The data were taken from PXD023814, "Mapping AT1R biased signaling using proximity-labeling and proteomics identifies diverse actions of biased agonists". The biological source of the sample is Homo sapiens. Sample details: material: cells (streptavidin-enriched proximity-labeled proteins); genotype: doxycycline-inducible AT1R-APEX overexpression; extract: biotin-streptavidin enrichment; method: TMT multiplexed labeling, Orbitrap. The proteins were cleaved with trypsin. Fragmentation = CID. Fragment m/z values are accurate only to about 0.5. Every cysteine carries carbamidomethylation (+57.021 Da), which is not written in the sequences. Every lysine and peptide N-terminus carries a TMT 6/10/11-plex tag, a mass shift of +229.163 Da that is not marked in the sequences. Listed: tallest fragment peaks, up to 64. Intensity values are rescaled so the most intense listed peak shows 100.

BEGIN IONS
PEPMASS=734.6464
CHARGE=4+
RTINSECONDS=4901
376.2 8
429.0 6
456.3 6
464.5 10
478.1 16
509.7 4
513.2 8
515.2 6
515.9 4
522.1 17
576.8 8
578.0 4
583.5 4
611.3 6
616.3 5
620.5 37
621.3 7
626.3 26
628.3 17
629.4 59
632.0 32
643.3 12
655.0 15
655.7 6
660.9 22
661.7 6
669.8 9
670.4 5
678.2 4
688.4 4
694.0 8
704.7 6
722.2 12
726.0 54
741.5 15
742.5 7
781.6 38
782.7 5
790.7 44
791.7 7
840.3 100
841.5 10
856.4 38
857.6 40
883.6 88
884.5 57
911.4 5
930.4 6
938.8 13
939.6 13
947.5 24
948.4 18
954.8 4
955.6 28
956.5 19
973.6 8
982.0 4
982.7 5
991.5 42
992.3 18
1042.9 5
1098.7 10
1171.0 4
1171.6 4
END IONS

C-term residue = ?
It is arginine (R).

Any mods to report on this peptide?
Nope.

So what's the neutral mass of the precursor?
2934.556 Da, where the mass equals 4 times (m/z − 1.00728).

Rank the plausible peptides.
VWLIDVSQSVEPTHPHGLEFLFR (0.99)

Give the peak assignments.
y8^2 = 509.7, y12^2 = 726.0, y13^2 = 790.7, y14^2 = 840.3, y15^2 = 883.6, y16^2 = 947.5, y16^3 = 632.0, y17^2 = 991.5, b2 = 515.2, b3 = 628.3, b4 = 741.5, b5 = 856.4, b6 = 955.6, b9^2 = 629.4, b4+i = 742.5, b6+i = 956.5